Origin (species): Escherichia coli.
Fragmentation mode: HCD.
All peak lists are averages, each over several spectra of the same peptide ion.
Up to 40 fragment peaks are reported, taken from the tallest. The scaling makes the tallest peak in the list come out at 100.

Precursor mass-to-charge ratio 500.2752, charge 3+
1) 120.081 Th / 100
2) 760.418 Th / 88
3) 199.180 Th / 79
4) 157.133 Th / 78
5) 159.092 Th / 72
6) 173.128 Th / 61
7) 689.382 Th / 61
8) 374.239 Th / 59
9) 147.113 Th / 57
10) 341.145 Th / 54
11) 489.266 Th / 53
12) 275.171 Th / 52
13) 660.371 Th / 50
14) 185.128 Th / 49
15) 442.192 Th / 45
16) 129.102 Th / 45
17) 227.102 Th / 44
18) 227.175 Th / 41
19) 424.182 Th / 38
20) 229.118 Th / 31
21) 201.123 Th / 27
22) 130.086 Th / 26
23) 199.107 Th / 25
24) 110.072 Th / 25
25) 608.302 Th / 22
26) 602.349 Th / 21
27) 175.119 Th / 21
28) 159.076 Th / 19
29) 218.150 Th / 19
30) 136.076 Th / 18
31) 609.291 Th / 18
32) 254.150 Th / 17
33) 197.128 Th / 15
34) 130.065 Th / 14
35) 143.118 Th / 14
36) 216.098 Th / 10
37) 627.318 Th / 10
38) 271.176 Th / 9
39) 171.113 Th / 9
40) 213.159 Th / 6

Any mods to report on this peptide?
The answer is no.

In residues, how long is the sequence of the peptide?
Residues: 15.

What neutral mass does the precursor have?
1497.804 Da; that is (m/z − 1.00728) times 3.

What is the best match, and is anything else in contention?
{"LAPENTLASIDVGAK": "99%"}

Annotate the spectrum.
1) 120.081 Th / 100 [none]
2) 760.418 Th / 88 [y_8]
3) 199.180 Th / 79 [none]
4) 157.133 Th / 78 [a_2]
5) 159.092 Th / 72 [none]
6) 173.128 Th / 61 [none]
7) 689.382 Th / 61 [y_7]
8) 374.239 Th / 59 [y_4]
9) 147.113 Th / 57 [y_1]
10) 341.145 Th / 54 [internal-PEN]
11) 489.266 Th / 53 [y_5]
12) 275.171 Th / 52 [y_3]
13) 660.371 Th / 50 [none]
14) 185.128 Th / 49 [b_2]
15) 442.192 Th / 45 [internal-PENT]
16) 129.102 Th / 45 [y_1-H2O]
17) 227.102 Th / 44 [internal-PE]
18) 227.175 Th / 41 [none]
19) 424.182 Th / 38 [none]
20) 229.118 Th / 31 [internal-ID]
21) 201.123 Th / 27 [y_2-NH3]
22) 130.086 Th / 26 [y_1-NH3]
23) 199.107 Th / 25 [internal-PE-CO]
24) 110.072 Th / 25 [none]
25) 608.302 Th / 22 [b_6-H2O]
26) 602.349 Th / 21 [y_6]
27) 175.119 Th / 21 [none]
28) 159.076 Th / 19 [internal-AS]
29) 218.150 Th / 19 [y_2]
30) 136.076 Th / 18 [none]
31) 609.291 Th / 18 [b_6-NH3]
32) 254.150 Th / 17 [none]
33) 197.128 Th / 15 [none]
34) 130.065 Th / 14 [none]
35) 143.118 Th / 14 [none]
36) 216.098 Th / 10 [internal-NT]
37) 627.318 Th / 10 [none]
38) 271.176 Th / 9 [none]
39) 171.113 Th / 9 [none]
40) 213.159 Th / 6 [none]

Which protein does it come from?
Glycerophosphodiester phosphodiesterase, cytoplasmic (ugpQ, P10908), residues 18 to 32.

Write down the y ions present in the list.
y1, y2, y3, y4, y5, y6, y7 and y8.

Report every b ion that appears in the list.
b2.

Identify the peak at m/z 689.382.
The ion at m/z 689.382 is y_7, corresponding to the last 7 residues (SIDVGAK), charge 1+.